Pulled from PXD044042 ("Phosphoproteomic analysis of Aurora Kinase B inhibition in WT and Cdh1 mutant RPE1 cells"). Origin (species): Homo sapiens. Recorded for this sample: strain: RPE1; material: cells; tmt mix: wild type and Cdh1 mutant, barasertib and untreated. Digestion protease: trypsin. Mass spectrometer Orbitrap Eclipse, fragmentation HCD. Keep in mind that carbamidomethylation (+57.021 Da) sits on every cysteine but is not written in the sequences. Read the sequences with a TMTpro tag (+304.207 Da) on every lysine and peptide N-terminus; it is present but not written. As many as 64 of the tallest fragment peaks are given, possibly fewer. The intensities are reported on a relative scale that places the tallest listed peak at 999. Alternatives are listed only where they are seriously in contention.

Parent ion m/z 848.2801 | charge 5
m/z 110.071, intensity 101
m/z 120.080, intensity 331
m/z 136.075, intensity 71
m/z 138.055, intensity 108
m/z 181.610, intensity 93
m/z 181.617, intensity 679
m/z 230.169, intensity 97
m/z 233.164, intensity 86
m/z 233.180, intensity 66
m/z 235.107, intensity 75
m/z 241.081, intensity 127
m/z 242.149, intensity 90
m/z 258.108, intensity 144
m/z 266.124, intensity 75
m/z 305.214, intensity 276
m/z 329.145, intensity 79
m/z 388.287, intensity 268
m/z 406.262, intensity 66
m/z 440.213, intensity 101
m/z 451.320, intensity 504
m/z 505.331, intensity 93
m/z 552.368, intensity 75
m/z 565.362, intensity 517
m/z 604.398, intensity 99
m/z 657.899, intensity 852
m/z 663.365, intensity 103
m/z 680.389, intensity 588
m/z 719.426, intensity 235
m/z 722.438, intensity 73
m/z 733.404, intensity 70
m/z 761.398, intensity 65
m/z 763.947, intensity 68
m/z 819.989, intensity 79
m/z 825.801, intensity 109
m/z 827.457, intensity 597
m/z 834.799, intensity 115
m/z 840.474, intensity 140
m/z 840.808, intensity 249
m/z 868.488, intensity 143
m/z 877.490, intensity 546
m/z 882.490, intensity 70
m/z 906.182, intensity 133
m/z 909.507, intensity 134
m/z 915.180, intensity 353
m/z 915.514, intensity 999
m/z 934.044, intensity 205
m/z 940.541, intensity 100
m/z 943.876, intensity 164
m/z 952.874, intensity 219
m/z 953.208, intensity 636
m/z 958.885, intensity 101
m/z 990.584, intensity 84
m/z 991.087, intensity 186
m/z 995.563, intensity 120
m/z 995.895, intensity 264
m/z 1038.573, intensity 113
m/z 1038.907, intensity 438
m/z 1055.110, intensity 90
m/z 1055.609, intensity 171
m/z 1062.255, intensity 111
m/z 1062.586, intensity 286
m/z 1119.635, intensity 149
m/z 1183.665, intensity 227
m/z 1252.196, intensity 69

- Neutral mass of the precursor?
  It comes to 4236.364 Da, via (m/z − 1.00728) × 5.

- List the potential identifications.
  SIVDYKPNLDLLEQQHQLIQEALIFDNK - 0.99

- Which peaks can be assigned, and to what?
  451.320 y1+
565.362 y2+
680.389 y3+
827.457 y4+
940.541 y5+
505.331 b2+
604.398 b3+
719.426 b4+
882.490 b5+
657.899 b6++
819.989 b9++
934.044 b11++
990.584 b12++
1055.110 b13++
834.799 b16+++
915.180 b18+++
952.874 b19+++
995.563 b20+++
1038.573 b21+++
1062.255 b22+++
663.365 y3-NH3+
242.149 internal QL
258.108 internal EQ
266.124 internal QH
329.145 internal QEA
440.213 internal PNLD
110.071 H immonium
120.080 F immonium
136.075 Y immonium
305.214 intact tag
915.514 b18+++ 13C
953.208 b19+++ 13C
991.087 b12++ 13C
995.895 b20+++ 13C
1055.609 b13++ 13C
1062.586 b22+++ 13C

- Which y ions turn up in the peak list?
  y1, y2, y3, y4 and y5.

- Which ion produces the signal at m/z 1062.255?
  The peak at m/z 1062.255 is assigned to b22+++, which represents the first 22 residues (SIVDYKPNLDLLEQQHQLIQEA), charge 3+.

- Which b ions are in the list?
  b2, b3, b4, b5, b6, b9, b11, b12, b13, b16, b18, b19, b20, b21 and b22.

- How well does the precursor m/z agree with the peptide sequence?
  The theoretical value, m/z 848.2796, yields a relative error of +0.6 ppm.